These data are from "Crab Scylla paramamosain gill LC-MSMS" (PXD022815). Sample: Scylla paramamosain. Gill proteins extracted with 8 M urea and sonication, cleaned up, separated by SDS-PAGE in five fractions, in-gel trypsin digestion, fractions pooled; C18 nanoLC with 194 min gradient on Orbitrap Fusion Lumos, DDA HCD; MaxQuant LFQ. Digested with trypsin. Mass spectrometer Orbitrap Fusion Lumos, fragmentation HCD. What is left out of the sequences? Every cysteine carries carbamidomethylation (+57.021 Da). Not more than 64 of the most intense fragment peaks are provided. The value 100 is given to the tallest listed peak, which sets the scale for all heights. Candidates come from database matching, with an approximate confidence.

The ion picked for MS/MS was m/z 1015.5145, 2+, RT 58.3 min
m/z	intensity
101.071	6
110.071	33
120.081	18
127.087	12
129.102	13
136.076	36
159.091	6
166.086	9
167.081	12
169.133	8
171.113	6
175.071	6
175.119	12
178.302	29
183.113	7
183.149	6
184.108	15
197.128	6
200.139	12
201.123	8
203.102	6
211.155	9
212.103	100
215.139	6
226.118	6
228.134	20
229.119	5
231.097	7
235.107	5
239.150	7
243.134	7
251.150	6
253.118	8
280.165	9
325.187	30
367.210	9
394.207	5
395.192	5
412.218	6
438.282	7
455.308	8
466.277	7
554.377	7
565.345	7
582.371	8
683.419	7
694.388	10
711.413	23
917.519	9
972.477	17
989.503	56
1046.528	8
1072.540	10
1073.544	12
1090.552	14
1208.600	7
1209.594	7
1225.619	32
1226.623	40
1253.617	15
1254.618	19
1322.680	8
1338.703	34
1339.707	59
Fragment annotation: 101.071: imm Q, 120.081: imm F, 136.076: imm Y, 166.086: y1, 235.107: y2-H2O, 239.150: b2-NH3, 253.118: y2, 325.187: IPN internal, 367.210: b3-NH3, 412.218: PNLS internal, 466.277: b4-NH3, 554.377: a5, 565.345: b5-NH3, 582.371: b5, 683.419: a6, 694.388: b6-NH3, 711.413: b6, 972.477: b8-NH3, 989.503: b8, 1072.540: b9-H2O, 1073.544: b9-H2O isotope, 1090.552: b9, 1225.619: a10, 1226.623: a10 isotope, 1253.617: b10, 1254.618: b10 isotope
Putative IDs:
1. RVQVVEYDTYIPNLSSF - probable, 90%
Molecular formula: C93H140N22O29 | Theoretical neutral mass: 2029.0157 Da | Precursor error: -0.6 ppm | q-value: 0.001 | Protein match: Uncharacterized protein (O3P69_006805, A0AAW0U1C5) | Species: Scylla paramamosain | Observed mass: 2029.014 Da | Termini: one end was not made by the enzyme | Residues the ladder does not order: R1-V5, Y7-D8, I11-S15